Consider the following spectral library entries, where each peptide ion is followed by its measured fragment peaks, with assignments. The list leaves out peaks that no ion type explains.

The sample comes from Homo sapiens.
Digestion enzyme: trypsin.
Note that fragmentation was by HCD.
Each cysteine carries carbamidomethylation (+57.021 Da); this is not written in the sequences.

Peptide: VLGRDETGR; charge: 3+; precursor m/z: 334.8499
452.236 [100] = y8++
395.694 [61] = y7++
185.165 [10] = a2
577.258 [4] = y5
175.119 [4] = y1
443.726 [4] = y8-NH3++
773.356 [3] = y7-NH3
333.188 [3] = y3
462.230 [2] = y4
358.669 [2] = y6-NH3++
158.093 [2] = y1-NH3
442.241 [2] = internal LGRD
458.198 [1] = internal GRDE
112.087 [1] = imm. R-NH3
Chance of being right: 99%

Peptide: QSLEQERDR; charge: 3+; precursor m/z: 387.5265
381.523 [100] = p-H2O+++
416.699 [77] = y6++
473.240 [51] = y7++
516.756 [40] = y8++
352.177 [26] = y5++
407.694 [23] = y6-H2O++
175.119 [17] = y1
173.128 [8] = internal SL-CO
101.071 [6] = a1
102.055 [5] = imm. E
343.664 [5] = y5-NH3++
507.749 [5] = y8-H2O++
558.262 [4] = y4-NH3
815.368 [4] = y6-NH3
198.087 [4] = b2-H2O
223.627 [3] = y3++
199.071 [3] = b2-NH3
493.730 [3] = b8++
686.319 [3] = y5-NH3
112.087 [3] = imm. R-NH3
290.146 [3] = y2
429.220 [2] = y3-NH3
315.829 [2] = y7+++
201.123 [2] = internal SL
343.172 [2] = y5-H2O++
288.149 [2] = y4++
Chance of being right: 99%

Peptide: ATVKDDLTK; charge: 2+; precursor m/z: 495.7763
129.102 [100] = y1-H2O
719.393 [81] = y6
147.113 [60] = y1
818.459 [54] = y7
591.297 [39] = y5
145.097 [37] = a2
460.257 [35] = y8++
248.160 [35] = y2
173.091 [34] = b2
130.086 [31] = y1-NH3
486.772 [31] = p-H2O++
409.734 [28] = y7++
630.308 [26] = b6
173.128 [21] = internal TV-CO
361.244 [14] = y3
573.287 [13] = y5-H2O
743.393 [13] = b7
254.149 [13] = b3-H2O
472.240 [12] = internal KDDL
476.272 [10] = y4
360.200 [10] = y6++
919.509 [9] = y8
359.156 [8] = internal KDD
230.150 [8] = y2-H2O
201.123 [6] = internal TV
515.281 [6] = b5
701.382 [5] = y6-H2O
228.170 [4] = internal VK
Chance of being right: 99%